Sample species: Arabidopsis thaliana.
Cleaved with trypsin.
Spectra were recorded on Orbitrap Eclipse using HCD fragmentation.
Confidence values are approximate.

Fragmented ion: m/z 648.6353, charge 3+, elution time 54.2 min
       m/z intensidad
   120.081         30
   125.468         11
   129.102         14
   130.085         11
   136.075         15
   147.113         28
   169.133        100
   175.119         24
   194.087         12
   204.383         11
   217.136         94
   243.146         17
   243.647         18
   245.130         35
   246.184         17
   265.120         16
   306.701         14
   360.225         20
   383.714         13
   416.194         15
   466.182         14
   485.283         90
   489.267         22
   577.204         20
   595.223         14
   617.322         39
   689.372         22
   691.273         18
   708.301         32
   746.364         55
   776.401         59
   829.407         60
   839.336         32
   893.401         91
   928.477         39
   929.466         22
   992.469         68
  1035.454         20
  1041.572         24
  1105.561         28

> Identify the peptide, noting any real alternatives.
LMEYGNMLVM[Oxidation]EQENVK
Estimated probability: 99%

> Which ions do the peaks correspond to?
217.136 = a2; 893.401 = y7; 992.469 = y8; 829.407 = y7-CH4SO; 746.364 = y6; 617.322 = y5; 928.477 = y8-CH4SO; 245.130 = b2; 839.336 = b7; 708.301 = b6; 1105.561 = y9; 147.113 = y1; 489.267 = y4; 360.225 = y3; 691.273 = b6-NH3; 246.184 = y2; 136.075 = Y immonium; 416.194 = internal GNML; 129.102 = y1-H2O; 130.085 = y1-NH3

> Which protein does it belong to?
Ribulose bisphosphate carboxylase/oxygenase activase, chloroplastic (RCA, P10896), residues 393 to 408; number of other genes with the same peptide: 1.